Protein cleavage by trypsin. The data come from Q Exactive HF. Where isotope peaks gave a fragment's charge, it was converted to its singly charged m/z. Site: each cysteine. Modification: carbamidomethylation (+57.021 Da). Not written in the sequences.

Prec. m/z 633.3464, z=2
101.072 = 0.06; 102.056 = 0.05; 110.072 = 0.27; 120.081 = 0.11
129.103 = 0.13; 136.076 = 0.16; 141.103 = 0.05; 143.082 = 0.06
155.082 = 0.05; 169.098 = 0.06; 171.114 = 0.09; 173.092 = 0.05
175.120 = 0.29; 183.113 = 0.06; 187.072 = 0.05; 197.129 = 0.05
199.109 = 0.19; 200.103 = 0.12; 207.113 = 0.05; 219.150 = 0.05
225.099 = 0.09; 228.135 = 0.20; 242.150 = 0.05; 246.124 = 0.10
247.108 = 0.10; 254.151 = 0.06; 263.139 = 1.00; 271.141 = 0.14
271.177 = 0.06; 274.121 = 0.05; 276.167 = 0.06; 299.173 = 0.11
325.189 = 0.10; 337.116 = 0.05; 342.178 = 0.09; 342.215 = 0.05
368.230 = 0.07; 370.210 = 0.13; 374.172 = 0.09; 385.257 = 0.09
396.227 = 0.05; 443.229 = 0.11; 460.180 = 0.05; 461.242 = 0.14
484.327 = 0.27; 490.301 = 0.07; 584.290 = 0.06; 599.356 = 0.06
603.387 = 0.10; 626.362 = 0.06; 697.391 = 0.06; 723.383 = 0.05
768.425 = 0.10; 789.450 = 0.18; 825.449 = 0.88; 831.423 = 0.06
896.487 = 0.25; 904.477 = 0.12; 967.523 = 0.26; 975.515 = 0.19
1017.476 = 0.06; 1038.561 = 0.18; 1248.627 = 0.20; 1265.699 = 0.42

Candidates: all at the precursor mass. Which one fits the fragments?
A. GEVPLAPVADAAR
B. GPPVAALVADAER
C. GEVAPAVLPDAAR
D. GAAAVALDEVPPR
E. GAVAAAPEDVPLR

GAVAAAPEDVPLR, labeled E. Matched ions (b and y): 2 for A, 2 for B, 2 for C, 6 for D and 11 for E.

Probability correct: 99%
Identified fragments: 175.120 y(1), 385.257 y(3), 484.327 y(4), 599.356 y(5), 825.449 y(7), 896.487 y(8), 967.523 y(9), 1038.561 y(10), 228.135 b(3), 299.173 b(4), 370.210 b(5), 271.177 y(2)-NH3, 368.230 y(3)-NH3, 101.072 a(2), 342.215 a(5), 242.150 internal-AVA, 102.056 imm. E